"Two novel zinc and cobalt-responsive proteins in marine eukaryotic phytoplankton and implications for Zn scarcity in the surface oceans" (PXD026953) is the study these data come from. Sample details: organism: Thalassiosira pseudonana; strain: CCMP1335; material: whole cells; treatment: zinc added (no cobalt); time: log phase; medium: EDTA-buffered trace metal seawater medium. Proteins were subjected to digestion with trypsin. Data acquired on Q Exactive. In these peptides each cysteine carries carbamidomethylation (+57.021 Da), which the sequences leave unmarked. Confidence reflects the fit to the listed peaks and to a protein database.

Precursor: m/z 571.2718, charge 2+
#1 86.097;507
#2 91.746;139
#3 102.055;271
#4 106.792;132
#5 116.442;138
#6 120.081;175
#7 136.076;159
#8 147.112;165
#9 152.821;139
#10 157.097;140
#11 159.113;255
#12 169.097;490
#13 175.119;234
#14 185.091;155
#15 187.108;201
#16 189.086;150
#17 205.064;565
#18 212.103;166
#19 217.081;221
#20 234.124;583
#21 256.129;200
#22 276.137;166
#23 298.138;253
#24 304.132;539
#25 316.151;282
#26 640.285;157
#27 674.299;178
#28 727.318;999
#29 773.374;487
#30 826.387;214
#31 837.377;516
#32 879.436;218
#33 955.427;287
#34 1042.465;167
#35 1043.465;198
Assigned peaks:
102.06,Imm-E
136.08,Imm-Y
159.11,a2
169.10,b2-H2O
175.12,y1
187.11,b2
298.14,b3-H2O
316.15,b3
640.29,y5
727.32,y6
826.39,y7
955.43,y8
1042.47,y9
1043.47,y9 isotope
Call: VSEVSCAAYR, probability 90%
PTMs: only the fixed ones
Formula: C47H76N14O17S
Precursor mass error: +5.0 ppm
Share of listed intensity explained: 42%
Observed mass: 1140.529 Da
Stretches of unproven order: C6-Y9